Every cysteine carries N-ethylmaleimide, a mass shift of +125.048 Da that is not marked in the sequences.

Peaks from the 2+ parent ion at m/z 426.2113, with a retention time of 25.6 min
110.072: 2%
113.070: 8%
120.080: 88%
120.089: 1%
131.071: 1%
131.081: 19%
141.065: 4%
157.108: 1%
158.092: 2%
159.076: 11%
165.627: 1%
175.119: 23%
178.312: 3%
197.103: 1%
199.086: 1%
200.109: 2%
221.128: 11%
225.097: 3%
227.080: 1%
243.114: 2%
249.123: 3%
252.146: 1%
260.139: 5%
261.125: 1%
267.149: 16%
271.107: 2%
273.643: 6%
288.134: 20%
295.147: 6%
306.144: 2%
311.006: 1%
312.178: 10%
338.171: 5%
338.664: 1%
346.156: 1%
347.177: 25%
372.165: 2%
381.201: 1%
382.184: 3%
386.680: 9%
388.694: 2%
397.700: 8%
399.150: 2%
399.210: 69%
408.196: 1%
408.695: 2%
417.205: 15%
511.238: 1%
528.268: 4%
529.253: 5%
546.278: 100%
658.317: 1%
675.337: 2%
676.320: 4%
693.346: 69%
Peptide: GTFFSHR
Estimated probability: 0.99
Formula: C39H54N12O10 | Calculated mass: 850.4086 Da | Precursor mass error: -0.6 ppm | Intensity explained: 89% | Observed mass: 850.408 Da
Labelled peaks:
  110.072 imm H
  120.080 imm F
  131.081 a2
  141.065 b2-H2O
  157.108 y1-H2O
  158.092 y1-NH3
  159.076 b2
  175.119 y1
  197.103 SH-CO internal
  221.128 TF-CO internal
  225.097 SH internal
  249.123 TF internal
  273.643 y4^2
  288.134 b3-H2O
  295.147 y2-NH3
  306.144 b3
  312.178 y2
  338.171 y5-H2O^2
  338.664 y5-NH3^2
  347.177 y5^2
  372.165 FSH internal
  381.201 y3-H2O
  382.184 y3-NH3
  388.694 y6-H2O^2
  397.700 y6^2
  399.210 y3
  417.205 prec-H2O^2
  528.268 y4-H2O
  529.253 y4-NH3
  546.278 y4
  675.337 y5-H2O
  676.320 y5-NH3
  693.346 y5

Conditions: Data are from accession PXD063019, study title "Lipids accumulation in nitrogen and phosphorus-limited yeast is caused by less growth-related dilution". The study covers Yarrowia lipolytica and Rhodotorula toruloides. Recorded for this sample: strain: IFO0880; material: cells; method: label-free data-dependent acquisition, Orbitrap Fusion Lumos. The enzyme used for digestion was trypsin. Precursors were fragmented using HCD.